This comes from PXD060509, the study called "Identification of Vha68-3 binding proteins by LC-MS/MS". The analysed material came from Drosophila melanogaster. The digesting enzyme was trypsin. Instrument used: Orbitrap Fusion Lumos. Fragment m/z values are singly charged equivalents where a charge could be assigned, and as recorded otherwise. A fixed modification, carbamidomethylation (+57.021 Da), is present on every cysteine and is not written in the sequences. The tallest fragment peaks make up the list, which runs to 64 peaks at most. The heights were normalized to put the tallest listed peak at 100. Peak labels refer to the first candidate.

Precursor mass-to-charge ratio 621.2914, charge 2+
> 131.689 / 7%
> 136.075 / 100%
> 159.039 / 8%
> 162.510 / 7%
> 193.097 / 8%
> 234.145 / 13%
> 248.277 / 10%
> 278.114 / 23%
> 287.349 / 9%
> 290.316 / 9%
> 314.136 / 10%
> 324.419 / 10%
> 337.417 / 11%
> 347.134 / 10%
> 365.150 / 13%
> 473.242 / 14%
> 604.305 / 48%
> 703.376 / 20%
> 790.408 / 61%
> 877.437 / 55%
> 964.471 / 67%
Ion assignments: 234.15 [y2] | 604.31 [y5] | 703.38 [y6] | 790.41 [y7] | 877.44 [y8] | 964.47 [y9] | 278.11 [b3] | 365.15 [b4] | 347.13 [b4-H2O] | 136.08 [imm(Y)]
Shortlist:
* GGYSSSVNQQSK (confidence 99%)
Mods: none | Theoretical neutral mass: 1240.5684 Da | Intensity explained: 80% | Bond coverage: 6 of 11 | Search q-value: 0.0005 | Neutral mass: 1240.568 Da | Order not shown by the fragments: G1-Y3, N8-Q10, S11-K12